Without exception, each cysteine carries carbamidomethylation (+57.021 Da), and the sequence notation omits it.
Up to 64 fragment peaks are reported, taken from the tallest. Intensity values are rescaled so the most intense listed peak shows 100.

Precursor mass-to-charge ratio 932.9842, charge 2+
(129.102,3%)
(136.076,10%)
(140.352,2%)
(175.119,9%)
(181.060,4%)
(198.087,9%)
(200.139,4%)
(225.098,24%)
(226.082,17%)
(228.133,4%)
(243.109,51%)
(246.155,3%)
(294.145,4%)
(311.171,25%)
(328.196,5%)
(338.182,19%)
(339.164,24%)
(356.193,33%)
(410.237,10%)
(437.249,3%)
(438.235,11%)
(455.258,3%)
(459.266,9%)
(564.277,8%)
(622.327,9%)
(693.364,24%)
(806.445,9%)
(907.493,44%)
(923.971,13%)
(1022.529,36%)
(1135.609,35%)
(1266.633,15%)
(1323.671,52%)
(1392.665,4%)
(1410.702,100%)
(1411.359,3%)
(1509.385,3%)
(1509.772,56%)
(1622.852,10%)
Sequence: QNIVSGMLDTIAYNVAR (99%)
Molecular formula: C80H133N23O26S
Theoretical neutral mass: 1863.9513 Da
Bond coverage: 14 of 16
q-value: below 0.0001
Protein match: Phenylalanine--tRNA ligase beta subunit (pheT, Q8CWX2)
Location: 552-568
Protein's organism: Streptococcus mutans
Peak annotations: 136.076 [Y immonium], 175.119 [y1], 200.139 [int NI-CO], 225.098 [b2-H2O], 226.082 [b2-NH3], 228.133 [int NI], 243.109 [b2], 246.155 [y2], 328.196 [a3], 338.182 [b3-H2O], 339.164 [b3-NH3], 356.193 [b3], 437.249 [b4-H2O], 438.235 [b4-NH3], 455.258 [b4], 459.266 [y4], 622.327 [y5], 693.364 [y6], 806.445 [y7], 907.493 [y8], 923.971 [prec-H2O^2+], 1022.529 [y9], 1135.609 [y10], 1266.633 [y11], 1323.671 [y12], 1410.702 [y13], 1509.772 [y14], 1622.852 [y15]

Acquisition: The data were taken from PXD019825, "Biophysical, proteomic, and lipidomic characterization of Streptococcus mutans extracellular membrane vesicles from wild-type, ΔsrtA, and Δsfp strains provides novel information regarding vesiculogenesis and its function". The analysed material came from Streptococcus mutans serotype C. Recorded for this sample: material: cytoplasmic membrane; medium: Terleckyj defined medium; genotype: sfp deletion. Proteins were proteolysed with trypsin. The mass spectrometer used for acquisition was Q Exactive HF.